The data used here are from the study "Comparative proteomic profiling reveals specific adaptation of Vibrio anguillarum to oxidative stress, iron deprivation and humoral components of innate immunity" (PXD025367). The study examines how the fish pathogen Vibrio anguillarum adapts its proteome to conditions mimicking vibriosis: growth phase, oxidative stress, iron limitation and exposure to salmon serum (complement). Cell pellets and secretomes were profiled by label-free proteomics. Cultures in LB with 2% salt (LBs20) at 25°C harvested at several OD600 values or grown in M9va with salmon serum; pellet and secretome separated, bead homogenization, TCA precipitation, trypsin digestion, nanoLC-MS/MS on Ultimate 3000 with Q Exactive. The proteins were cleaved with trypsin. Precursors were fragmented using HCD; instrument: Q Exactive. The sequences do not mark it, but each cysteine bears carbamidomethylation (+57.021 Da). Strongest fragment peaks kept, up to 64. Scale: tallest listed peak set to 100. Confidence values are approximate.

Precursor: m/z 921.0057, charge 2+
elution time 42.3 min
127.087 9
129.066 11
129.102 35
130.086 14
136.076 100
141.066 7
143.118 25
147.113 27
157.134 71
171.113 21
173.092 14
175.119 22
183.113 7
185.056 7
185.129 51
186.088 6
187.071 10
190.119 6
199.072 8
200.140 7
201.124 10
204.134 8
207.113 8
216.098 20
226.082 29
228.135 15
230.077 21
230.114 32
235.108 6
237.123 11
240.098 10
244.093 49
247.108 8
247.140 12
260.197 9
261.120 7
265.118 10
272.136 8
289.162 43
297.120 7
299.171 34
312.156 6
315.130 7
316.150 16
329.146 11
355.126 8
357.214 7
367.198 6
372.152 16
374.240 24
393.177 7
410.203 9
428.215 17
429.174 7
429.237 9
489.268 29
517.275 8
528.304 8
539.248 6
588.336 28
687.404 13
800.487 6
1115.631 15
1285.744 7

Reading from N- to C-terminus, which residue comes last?
Lysine, K.

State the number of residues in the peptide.
Length: 17 residues.

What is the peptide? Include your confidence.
{"ALNEQGISDILVVDNLK": 0.99}

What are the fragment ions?
129.102  y1-H2O+
130.086  y1-NH3+
147.113  y1+
157.134  a2+
185.129  b2+
260.197  y2+
297.120  internal EQG-H2O
299.171  b3+
315.130  internal EQG
316.150  internal ISD
329.146  internal VDN
357.214  y3-NH3+
372.152  internal NEQ
374.240  y3+
410.203  b4-H2O+
428.215  b4+
429.174  internal NEQG
429.237  internal ISDI
489.268  y4+
539.248  b5-NH3+
588.336  y5+
687.404  y6+
800.487  y7+
1115.631  y10+
1285.744  y12+

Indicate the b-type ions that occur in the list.
b2, b3 and b4.